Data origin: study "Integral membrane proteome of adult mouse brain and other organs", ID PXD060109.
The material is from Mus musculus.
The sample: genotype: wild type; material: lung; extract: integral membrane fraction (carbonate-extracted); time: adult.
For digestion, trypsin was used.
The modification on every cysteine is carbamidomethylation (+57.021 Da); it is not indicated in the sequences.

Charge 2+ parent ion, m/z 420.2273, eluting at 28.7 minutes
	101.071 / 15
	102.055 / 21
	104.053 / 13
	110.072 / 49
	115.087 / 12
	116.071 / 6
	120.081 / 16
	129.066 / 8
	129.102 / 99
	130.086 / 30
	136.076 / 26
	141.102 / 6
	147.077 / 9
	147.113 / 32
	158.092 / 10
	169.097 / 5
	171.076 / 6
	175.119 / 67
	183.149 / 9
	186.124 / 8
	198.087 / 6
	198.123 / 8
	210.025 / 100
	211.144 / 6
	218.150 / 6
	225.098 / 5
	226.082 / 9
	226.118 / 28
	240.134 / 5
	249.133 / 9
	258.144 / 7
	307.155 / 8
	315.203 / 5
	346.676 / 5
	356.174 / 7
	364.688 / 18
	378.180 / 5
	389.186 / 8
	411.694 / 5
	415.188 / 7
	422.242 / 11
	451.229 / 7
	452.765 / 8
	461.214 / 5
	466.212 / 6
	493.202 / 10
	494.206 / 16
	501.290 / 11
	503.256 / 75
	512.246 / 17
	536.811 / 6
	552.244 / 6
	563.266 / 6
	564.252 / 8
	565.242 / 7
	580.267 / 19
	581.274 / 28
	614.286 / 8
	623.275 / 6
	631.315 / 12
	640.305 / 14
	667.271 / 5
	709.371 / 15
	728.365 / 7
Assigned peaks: 147.113 [y1] | 422.242 [y3] | 640.305 [y5] | 356.174 [y6^2] | 565.242 [b5] | 129.102 [y1-H2O] | 130.086 [y1-NH3] | 623.275 [y5-NH3] | 104.053 [Imm-M]
Possible sequences:
  KAM(ox)AM(ox)KK 90%
Modified residues: oxidation on M3 and oxidation on M5 | Theoretical neutral mass: 838.4405 Da | Precursor error: -0.5 ppm | Share of listed intensity explained: 21% | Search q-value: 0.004 | Measured neutral mass: 838.440 Da | Order taken from the database: M3-A4